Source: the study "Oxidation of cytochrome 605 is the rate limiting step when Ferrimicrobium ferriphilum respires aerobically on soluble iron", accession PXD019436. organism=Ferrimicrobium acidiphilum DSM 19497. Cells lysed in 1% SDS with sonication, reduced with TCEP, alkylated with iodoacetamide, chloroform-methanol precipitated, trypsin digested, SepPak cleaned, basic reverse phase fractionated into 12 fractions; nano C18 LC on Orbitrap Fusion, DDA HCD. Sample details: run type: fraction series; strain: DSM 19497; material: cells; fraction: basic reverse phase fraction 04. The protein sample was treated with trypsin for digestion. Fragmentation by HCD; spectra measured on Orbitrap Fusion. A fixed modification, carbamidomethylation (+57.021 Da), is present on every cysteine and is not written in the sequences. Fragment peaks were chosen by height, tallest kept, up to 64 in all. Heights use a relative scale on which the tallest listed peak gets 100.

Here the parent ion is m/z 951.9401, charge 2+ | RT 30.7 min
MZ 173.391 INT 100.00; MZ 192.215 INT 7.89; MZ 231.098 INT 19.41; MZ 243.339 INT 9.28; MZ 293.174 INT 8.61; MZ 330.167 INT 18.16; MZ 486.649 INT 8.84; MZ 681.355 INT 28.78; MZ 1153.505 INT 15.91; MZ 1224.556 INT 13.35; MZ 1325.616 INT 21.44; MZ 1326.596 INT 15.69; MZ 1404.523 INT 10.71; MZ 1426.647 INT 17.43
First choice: TEVFTTADDNQPSVEIH - probable
Elemental formula: C81H123N21O32
Monoisotopic mass: 1901.8643 Da
Mass error: +0.7 ppm
Matched intensity: 46%
Specificity: one end was not made by the enzyme
Order not shown by the fragments: T1-E2, D8-Q11, P12-H17
Fragment matches: 231.10 -> b2, 330.17 -> b3, 681.36 -> y6, 1153.51 -> y10, 1224.56 -> y11, 1325.62 -> y12, 1426.65 -> y13